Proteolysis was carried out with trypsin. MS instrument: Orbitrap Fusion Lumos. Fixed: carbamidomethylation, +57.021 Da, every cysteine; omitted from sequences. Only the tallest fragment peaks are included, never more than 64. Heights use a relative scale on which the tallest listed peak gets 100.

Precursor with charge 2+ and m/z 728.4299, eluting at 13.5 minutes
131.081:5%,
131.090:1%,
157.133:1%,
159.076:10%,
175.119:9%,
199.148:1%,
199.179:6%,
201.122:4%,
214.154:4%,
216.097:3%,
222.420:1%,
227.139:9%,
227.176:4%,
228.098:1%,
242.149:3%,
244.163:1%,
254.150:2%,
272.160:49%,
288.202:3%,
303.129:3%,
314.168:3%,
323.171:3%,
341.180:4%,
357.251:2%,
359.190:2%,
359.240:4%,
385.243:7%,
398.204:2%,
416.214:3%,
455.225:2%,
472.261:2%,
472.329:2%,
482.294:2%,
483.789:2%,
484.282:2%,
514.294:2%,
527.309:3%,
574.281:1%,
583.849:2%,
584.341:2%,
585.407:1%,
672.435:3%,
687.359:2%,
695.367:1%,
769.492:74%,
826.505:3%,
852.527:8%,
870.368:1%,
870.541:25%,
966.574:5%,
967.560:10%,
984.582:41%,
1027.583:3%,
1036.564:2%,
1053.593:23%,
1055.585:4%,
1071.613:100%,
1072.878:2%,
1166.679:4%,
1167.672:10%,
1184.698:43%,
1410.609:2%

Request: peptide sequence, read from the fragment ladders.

With a charge of 2+, the precursor at m/z 728.4299 amounts to 1454.845 Da as a neutral molecule.

From a start of water plus a proton (19.018), the y ions read from the C-terminal end:
y1 175.119: +156.101 = R
y2 288.202: +113.083 = L/I
y3 359.240: +71.038 = A
y5 585.407: +226.167 = a mass that would fit L/I + L/I
y6 672.435: +87.028 = S
y7 769.492: +97.057 = P
y8 870.541: +101.049 = T
y9 984.582: +114.041 = N
y10 1071.613: +87.031 = S
y11 1184.698: +113.085 = L/I
Subtracting the last y ion from MH+: 271.15 = a stretch that the mass alone does not identify

For the b series, read from the N-terminus and start from a proton (1.007):
b2 159.076: +158.069 = a mass that would fit A + S, or G + T
b3 272.160: +113.084 = L/I
b4 385.243: +113.083 = L/I
b? 687.359: +302.116 = a stretch that the mass alone does not identify

That gives <158.069>LLSNTPS<226.167>ALR; these steps do not settle the rest. Mass does not tell L from I, so L stands for either.

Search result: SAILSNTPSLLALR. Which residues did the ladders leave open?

- SA: calculated 158.069, observed 158.069
- LL: calculated 226.168, observed 226.167
Whole peptide: calculated 1454.846 Da, measured 1454.845.

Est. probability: 0.99
Fragment annotation:
- 175.119: y1
- 288.202: y2
- 359.240: y3
- 585.407: y5
- 672.435: y6
- 769.492: y7
- 870.541: y8
- 984.582: y9
- 1071.613: y10
- 1184.698: y11
- 159.076: b2
- 272.160: b3
- 385.243: b4
- 687.359: b7
- 852.527: y8-H2O
- 966.574: y9-H2O
- 967.560: y9-NH3
- 483.789: y9-H2O²⁺
- 484.282: y9-NH3²⁺
- 1053.593: y10-H2O
- 527.309: y10-H2O²⁺
- 1166.679: y11-H2O
- 1167.672: y11-NH3
- 583.849: y11-H2O²⁺
- 584.341: y11-NH3²⁺
- 254.150: b3-H2O
- 131.081: a2
- 244.163: a3
- 357.251: a4
- 199.179: internal IL-CO
- 201.122: internal LS
- 216.097: internal NT
- 227.176: internal IL
- 303.129: internal SNT
- 416.214: internal LSNT
- 482.294: internal PSLLA